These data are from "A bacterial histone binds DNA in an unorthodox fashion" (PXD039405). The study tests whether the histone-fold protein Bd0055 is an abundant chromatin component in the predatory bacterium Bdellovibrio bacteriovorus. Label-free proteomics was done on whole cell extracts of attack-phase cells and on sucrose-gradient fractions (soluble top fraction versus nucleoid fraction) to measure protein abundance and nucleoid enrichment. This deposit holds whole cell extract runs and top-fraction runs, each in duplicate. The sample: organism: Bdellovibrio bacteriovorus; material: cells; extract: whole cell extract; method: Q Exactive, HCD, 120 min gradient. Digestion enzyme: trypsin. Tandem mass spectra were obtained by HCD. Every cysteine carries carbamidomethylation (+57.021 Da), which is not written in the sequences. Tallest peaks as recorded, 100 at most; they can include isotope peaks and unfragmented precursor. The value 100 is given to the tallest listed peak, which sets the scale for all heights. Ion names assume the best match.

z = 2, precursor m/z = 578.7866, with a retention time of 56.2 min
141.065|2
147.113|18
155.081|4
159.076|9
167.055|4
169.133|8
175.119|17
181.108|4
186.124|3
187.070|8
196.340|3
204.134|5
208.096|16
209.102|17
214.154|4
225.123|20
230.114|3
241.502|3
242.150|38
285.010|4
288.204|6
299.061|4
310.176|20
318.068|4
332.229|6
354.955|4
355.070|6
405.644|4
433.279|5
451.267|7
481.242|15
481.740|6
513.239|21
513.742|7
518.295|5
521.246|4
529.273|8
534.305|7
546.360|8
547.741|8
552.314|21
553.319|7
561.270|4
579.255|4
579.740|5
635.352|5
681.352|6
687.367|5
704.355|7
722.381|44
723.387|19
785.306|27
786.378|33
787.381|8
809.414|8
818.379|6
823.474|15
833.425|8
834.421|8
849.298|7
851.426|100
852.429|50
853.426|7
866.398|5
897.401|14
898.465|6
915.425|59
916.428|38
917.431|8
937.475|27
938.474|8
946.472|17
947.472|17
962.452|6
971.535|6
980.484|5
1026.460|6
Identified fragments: 175.119 = y1 +R | 288.204 = y2 +I | 451.267 = y3 +Y | 552.314 = y4 +T | 786.378 = y6 +SM(ox) | 915.425 = y7 +E | 242.150 = b2 +LQ | 534.305 = y4-18 | 635.352 = y5-64 | 722.381 = y6-64 | 851.426 = y7-64 | 1026.460 = y8-17 | 513.239 = y8-18^2 | 225.123 = b2-17 | 214.154 = a2 | 513.742 = y8-18^2+i | 553.319 = y4+i | 723.387 = y6-64+i | 787.381 = y6+i | 852.429 = y7-64+i | 853.426 = y7-64+2i | 916.428 = y7+i | 917.431 = y7+2i
Putative peptide: LQESM(ox)TYIR [0.99]
Modified residues: oxidation on M5 | Chemical formula: C49H81N13O17S | Mass error: -0.7 ppm | Explained intensity: 54% | Cleavages seen: 6 of 8 | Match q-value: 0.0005 | Protein match: Purine nucleoside phosphorylase (B9G79_00440, A0A1Z3N3T5) | Position in protein: 6-14 | Taxon: Bdellovibrio bacteriovorus | Measured neutral mass: 1155.559 Da